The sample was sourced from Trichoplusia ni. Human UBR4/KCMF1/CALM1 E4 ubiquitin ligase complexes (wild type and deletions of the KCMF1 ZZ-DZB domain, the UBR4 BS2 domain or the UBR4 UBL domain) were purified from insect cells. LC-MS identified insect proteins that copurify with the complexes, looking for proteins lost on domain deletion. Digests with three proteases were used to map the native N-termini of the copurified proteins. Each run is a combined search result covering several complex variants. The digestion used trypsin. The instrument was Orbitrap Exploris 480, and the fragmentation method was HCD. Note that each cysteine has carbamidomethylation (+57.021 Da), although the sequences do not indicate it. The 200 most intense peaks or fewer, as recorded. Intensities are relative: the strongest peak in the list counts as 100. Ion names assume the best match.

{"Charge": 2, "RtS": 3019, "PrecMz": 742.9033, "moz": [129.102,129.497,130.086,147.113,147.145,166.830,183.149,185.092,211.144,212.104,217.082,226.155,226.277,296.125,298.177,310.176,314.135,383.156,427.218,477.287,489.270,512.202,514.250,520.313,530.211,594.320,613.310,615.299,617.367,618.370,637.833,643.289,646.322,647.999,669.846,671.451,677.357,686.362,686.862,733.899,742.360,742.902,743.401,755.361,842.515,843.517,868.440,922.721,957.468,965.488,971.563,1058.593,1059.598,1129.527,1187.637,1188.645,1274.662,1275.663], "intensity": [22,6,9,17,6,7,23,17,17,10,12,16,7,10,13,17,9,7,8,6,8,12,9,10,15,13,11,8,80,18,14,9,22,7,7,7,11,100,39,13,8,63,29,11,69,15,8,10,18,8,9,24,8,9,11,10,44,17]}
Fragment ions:
ion	m/z
y1 +K	147.113
y2 +Y	310.176
y4 +PL	520.313
y5 +P	617.367
y7 +PK	842.515
y8 +E	971.563
y9 +S	1058.593
y10 +E	1187.637
y10 2+	594.320
y11 +S	1274.662
y11 2+	637.833
y12 2+ +P	686.362
b2 +LP	211.144
b3 +S	298.177
b4 +E	427.218
b5 +S	514.250
b6 +E	643.289
b8 +PK	868.440
b9 +P	965.488
b12 2+ +PLY	669.846
y1-H2O	129.102
y1-NH3	130.086
y12-H2O 2+	677.357
a2	183.149
a6	615.299
p-H2O 2+	733.899
p 2+	742.902
int. PS	185.092
int. SE	217.082
int. PK	226.155
int. PSE-H2O	296.125
int. PSE	314.135
int. PSESE	530.211
y5 isotope	618.370
y12 2+ isotope	686.862
p 2+ isotope	743.401
y7 isotope	843.517
y9 isotope	1059.598
y10 isotope	1188.645
y11 isotope	1275.663
Putative peptide: LPSESEPKPPLYK
Confidence: 99%
Bond coverage: 10 of 12; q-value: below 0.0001; Protein match: 60S ribosomal protein L18a (LOC113498267, A0A7E5W0B5); Residues: 17-29; Taxon: Trichoplusia ni; Measured neutral mass: 1483.792 Da